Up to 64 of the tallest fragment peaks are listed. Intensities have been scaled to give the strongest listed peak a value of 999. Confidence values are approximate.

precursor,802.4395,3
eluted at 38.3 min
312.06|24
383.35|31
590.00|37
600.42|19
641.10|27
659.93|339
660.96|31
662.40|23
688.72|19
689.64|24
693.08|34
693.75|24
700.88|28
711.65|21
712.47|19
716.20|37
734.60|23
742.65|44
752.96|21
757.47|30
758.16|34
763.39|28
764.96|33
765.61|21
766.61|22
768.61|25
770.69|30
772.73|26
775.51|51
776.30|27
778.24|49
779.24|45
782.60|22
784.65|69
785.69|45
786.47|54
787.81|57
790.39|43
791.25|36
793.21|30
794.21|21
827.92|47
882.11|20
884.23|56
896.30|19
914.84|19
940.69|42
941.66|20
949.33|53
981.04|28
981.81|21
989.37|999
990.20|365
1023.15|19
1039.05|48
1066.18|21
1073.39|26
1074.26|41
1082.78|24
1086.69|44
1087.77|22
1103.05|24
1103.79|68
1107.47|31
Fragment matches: {"989.37": "y18++", "659.93": "y18+++", "786.47": "y7", "940.69": "y17++"}
Suggested sequence: EAEVPIIVAVNKIDKPTSNPDR
Match confidence: 99%
Modified residues: none
Elemental formula: C105H177N29O35
Calculated monoisotopic mass: 2404.2962 Da
Mass error: +0.2 ppm
Matched intensity: 39%
Bonds covered: 3 of 21
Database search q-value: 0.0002
Precursor neutral mass: 2404.297 Da
Order taken from the database: E1-V4, I6-K15, P16-R22

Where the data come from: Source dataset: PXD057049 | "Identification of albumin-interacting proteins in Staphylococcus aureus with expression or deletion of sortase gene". Sample: Staphylococcus aureus. Sample conditions: genotype: wild type; treatment: albumin bait; extract: albumin pull-down. enzyme=trypsin. The instrument in this experiment was LTQ Orbitrap Elite; ions were fragmented by CID. Fragment m/z values are accurate only to about 0.5.